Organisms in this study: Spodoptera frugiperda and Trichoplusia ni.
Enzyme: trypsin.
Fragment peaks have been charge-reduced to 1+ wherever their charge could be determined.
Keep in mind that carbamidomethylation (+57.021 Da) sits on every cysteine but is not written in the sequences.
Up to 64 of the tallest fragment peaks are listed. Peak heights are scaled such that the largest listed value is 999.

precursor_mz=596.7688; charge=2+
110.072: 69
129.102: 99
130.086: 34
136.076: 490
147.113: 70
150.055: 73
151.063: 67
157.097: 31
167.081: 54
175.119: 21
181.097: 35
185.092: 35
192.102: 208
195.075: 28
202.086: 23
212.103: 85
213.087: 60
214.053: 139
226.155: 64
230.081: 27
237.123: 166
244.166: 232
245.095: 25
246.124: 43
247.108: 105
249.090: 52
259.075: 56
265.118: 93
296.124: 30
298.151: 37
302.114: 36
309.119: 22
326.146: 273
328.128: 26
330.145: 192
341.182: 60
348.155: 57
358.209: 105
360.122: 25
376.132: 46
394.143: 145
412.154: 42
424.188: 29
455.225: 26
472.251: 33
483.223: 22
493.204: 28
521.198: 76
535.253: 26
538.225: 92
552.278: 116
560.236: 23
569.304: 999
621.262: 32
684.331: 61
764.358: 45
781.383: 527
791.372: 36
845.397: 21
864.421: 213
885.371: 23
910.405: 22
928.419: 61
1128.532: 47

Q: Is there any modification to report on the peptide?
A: Yes, this peptide has oxidation on M3.

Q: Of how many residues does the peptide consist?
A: Length: 10 residues.

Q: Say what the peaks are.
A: y1-H2O at 129.10, y1-NH3 at 130.09, imm Y at 136.08, y1 at 147.11, internal-PD-CO at 185.09, internal-PN at 212.10, internal-PD at 213.09, y2-H2O at 226.16, a2 at 237.12, y2 at 244.17, internal-M(ox)P at 245.10, b2-H2O at 247.11, internal-TM(ox) at 249.09, b2 at 265.12, internal-PNN at 326.15, y3-NH3 at 341.18, b3-CH4SO at 348.16, y3 at 358.21, internal-M(ox)PD at 360.12, b3-H2O at 394.14, b3 at 412.15, y4-NH3 at 455.23, y4 at 472.25, internal-PDPNN at 538.23, y5-NH3 at 552.28, b5-CH4SO at 560.24, y5 at 569.30, y6 at 684.33, y7-NH3 at 764.36, y7 at 781.38, y8-CH4SO at 864.42, b8-CH4SO at 885.37, y8-H2O at 910.41, y8 at 928.42

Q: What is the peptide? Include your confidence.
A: YTM(ox)PDPNNPK (confident)